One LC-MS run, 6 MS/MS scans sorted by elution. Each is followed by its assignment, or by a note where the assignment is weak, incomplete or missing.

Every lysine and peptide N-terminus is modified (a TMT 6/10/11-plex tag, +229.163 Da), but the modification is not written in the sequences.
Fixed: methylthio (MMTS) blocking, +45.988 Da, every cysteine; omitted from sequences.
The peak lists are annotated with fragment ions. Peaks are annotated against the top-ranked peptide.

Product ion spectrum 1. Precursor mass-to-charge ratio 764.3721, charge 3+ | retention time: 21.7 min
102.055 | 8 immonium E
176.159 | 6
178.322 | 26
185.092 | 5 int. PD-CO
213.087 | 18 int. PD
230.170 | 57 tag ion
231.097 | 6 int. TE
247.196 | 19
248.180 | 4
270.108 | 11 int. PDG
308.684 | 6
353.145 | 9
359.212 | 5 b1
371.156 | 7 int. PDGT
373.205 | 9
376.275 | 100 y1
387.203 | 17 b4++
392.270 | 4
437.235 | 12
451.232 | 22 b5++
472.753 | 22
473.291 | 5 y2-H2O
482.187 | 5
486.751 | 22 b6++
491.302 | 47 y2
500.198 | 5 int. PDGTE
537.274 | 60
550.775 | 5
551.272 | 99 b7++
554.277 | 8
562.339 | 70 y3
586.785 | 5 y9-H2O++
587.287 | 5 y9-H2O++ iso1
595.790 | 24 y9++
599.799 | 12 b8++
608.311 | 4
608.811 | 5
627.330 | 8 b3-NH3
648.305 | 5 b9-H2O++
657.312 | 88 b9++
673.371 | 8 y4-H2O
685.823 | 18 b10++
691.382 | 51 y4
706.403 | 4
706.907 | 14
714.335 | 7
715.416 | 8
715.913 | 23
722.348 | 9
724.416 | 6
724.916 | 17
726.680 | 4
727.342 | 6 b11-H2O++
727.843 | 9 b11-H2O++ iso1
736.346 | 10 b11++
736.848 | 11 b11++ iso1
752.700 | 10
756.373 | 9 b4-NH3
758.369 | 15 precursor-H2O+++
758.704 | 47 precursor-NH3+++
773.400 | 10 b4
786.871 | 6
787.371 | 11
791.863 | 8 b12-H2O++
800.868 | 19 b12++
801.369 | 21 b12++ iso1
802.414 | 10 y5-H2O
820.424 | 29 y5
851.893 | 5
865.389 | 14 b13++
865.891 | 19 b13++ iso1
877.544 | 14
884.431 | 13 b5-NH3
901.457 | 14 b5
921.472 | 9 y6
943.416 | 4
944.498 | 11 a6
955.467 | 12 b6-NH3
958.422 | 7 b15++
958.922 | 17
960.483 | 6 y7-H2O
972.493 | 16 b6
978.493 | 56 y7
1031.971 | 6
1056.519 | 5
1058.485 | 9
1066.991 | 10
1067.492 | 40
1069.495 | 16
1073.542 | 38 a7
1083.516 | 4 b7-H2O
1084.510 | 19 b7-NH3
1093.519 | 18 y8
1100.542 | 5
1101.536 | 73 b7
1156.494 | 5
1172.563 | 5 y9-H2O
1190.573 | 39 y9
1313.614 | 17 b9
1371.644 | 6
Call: Q[+0.9840]REEQAEPDGTEEADK
Certainty: highly likely, 90%
Next best: none found

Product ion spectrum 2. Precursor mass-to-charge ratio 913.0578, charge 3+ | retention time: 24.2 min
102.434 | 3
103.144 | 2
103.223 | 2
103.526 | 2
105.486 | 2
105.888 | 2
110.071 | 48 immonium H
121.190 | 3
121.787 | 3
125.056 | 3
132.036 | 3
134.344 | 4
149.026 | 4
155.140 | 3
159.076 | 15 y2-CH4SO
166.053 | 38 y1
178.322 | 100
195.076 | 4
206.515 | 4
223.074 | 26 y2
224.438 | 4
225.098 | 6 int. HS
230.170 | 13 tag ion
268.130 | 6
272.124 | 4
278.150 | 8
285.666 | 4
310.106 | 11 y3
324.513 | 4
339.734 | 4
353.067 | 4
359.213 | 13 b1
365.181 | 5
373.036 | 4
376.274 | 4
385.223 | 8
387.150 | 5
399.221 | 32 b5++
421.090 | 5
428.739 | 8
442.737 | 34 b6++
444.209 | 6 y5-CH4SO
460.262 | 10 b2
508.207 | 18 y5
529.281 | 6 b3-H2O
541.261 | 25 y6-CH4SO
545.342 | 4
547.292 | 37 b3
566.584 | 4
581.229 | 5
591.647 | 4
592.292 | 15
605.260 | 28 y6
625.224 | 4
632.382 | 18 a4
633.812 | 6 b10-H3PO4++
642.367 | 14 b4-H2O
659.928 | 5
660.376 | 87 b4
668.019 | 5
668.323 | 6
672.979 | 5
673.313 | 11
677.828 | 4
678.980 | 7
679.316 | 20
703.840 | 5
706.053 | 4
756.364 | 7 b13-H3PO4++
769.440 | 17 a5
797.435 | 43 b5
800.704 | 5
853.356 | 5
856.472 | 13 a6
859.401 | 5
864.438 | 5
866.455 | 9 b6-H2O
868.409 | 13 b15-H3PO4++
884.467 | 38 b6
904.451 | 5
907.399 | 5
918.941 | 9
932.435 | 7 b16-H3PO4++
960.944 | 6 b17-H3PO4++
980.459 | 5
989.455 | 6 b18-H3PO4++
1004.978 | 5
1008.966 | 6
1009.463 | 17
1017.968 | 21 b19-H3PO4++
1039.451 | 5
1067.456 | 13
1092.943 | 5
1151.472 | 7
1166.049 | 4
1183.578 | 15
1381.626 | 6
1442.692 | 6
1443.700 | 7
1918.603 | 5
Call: ETSLHSPS[+79.9663]N[+0.9840]TSASHSQGGGPPTSGM[+15.9949]
Certainty: highly likely, 90%
Next best: none found

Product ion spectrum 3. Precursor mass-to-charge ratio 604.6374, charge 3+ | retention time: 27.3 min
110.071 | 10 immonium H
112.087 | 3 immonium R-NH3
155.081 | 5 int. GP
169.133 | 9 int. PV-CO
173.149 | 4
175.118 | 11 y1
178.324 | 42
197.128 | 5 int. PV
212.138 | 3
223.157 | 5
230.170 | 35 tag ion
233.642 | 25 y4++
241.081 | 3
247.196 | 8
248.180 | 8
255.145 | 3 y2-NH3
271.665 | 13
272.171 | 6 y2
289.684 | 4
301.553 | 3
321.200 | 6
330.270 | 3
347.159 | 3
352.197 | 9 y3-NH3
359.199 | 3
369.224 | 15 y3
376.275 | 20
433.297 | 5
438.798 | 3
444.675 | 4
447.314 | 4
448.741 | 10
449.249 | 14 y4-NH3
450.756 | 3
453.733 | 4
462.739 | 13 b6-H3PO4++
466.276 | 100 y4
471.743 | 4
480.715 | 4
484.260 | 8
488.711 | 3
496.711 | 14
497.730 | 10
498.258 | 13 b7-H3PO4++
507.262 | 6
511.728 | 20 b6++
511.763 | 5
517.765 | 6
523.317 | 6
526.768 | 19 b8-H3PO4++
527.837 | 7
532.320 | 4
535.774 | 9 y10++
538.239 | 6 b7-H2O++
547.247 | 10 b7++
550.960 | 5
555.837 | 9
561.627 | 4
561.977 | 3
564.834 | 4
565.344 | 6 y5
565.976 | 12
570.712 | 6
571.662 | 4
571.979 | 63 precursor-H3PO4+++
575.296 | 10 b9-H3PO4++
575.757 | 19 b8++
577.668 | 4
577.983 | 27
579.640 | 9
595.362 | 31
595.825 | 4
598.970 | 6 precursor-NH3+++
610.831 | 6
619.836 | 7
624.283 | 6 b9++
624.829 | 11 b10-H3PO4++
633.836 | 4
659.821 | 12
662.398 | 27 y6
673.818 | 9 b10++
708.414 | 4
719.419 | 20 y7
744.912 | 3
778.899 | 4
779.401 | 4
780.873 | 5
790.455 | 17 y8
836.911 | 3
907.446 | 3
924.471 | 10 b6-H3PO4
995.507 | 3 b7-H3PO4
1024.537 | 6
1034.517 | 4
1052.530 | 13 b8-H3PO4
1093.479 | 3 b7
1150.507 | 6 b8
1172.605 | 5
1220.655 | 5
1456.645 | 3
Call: M[+15.9949]DLHS[+79.9663]IAGPVPPPR
Certainty: more likely than not, 65%
Next best: M[+15.9949]DLHS[+79.9663]IAGPPVPPR - less likely, 10%; none of these - less likely, 25%

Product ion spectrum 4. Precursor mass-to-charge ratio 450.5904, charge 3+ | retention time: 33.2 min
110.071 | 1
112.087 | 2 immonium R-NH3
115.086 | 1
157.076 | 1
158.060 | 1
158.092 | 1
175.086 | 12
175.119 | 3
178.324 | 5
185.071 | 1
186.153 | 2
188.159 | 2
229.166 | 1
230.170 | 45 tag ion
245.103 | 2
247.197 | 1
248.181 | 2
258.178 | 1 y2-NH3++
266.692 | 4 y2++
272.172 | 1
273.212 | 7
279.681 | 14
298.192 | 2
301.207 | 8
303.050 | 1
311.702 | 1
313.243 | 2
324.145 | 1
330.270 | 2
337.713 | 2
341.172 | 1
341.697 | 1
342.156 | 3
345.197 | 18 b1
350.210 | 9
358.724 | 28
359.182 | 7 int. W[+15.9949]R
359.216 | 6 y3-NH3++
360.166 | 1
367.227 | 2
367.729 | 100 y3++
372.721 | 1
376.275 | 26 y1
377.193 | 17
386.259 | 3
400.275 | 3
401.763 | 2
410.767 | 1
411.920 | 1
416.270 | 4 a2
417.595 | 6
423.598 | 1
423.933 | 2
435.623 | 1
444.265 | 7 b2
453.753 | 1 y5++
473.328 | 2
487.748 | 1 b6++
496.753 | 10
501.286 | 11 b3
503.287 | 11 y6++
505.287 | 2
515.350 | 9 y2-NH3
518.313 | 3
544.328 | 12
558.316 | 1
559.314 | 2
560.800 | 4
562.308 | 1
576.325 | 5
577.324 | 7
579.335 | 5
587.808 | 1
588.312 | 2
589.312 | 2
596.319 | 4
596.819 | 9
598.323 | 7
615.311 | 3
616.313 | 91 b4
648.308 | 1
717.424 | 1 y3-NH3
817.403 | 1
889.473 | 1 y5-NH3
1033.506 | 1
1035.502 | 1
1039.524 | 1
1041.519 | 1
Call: DVGDW[+15.9949]RK
Certainty: highly likely, 90%
Next best: none found

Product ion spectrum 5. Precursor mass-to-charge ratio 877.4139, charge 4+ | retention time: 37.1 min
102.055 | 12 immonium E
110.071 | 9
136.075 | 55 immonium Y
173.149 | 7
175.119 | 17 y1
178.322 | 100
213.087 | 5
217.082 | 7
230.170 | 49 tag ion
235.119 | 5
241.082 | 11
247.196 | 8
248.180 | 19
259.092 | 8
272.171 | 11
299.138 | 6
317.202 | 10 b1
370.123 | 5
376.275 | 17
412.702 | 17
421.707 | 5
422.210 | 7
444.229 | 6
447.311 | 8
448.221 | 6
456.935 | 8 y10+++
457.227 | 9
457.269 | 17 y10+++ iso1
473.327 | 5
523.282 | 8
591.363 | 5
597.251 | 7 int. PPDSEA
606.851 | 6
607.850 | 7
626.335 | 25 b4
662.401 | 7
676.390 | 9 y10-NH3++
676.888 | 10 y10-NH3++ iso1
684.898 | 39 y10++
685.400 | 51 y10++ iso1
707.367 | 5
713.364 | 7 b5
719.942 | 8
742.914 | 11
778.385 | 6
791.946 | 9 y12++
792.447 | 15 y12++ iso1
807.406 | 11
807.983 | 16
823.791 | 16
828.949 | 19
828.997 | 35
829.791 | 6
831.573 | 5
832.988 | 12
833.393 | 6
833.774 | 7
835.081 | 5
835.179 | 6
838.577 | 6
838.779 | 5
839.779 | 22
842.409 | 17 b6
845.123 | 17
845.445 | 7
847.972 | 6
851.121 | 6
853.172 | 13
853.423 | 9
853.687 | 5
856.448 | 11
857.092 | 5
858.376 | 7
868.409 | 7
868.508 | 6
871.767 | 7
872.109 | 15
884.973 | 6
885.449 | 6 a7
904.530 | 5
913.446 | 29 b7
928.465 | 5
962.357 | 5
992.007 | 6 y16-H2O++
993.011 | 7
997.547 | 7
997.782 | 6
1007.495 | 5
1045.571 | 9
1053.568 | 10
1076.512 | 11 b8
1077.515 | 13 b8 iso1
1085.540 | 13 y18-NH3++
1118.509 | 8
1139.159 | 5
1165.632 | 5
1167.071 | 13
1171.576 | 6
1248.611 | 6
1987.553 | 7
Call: SPPDSEAYY[+79.9663]GETDSDVDGPATQEKPRR as its M+1 isotope
Certainty: less likely, 35%
Next best: SPPDSEAYYGETDS[+79.9663]DVDGPATQEKPRR as its M+1 isotope - less likely, 30%; SPPDSEAYYGET[+79.9663]DSDVDGPATQEKPRR as its M+1 isotope - less likely, 20%; SPPDSEAY[+79.9663]YGETDSDVDGPATQEKPRR as its M+1 isotope - less likely, 5%

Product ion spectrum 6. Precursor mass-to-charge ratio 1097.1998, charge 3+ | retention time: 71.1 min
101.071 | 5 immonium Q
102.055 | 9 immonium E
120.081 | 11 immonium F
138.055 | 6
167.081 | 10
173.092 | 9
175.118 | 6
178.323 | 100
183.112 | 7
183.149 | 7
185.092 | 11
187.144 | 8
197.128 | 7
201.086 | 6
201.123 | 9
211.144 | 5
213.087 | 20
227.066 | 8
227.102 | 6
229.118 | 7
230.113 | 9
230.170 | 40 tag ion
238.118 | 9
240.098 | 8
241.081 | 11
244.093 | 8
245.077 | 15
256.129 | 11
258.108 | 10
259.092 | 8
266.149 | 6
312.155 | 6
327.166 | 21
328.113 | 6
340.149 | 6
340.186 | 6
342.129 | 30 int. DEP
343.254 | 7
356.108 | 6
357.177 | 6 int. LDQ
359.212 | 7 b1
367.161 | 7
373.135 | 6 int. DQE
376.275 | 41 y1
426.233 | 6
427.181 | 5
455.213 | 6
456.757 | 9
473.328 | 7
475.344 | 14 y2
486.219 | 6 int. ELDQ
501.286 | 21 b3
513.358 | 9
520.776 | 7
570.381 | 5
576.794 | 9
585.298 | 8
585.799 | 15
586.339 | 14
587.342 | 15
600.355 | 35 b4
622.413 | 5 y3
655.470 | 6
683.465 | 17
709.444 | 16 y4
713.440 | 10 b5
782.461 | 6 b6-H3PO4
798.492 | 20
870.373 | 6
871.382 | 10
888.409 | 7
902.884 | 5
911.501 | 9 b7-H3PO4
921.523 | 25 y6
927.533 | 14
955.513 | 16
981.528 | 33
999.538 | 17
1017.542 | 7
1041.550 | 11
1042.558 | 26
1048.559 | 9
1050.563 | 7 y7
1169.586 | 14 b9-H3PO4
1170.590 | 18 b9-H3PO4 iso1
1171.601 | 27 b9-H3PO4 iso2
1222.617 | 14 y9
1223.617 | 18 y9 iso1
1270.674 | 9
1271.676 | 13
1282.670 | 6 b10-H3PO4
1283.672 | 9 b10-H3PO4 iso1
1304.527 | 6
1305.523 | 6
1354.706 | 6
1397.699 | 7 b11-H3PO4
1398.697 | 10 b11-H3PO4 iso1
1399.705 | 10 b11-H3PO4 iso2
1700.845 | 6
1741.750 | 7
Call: EAAVLS[+79.9663]EEELDQEVTIGDEPDSFVK as its M+2 isotope
Certainty: highly likely, 95%
Next best: none found

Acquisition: The biological source of the sample is Mus musculus. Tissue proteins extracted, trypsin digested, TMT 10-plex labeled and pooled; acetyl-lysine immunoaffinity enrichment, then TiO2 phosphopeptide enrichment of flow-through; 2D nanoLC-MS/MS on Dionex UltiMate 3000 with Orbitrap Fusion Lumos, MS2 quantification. Experimental condition: strain: C57BL/6J; material: quadriceps muscle; extract: TiO2 phosphopeptide enrichment (acetyl-lysine flow-through); sex: female; mixed groups: young, aged, aged + Corylin, pooled reference. The proteins had been digested by trypsin. Source instrument: Orbitrap Fusion Lumos.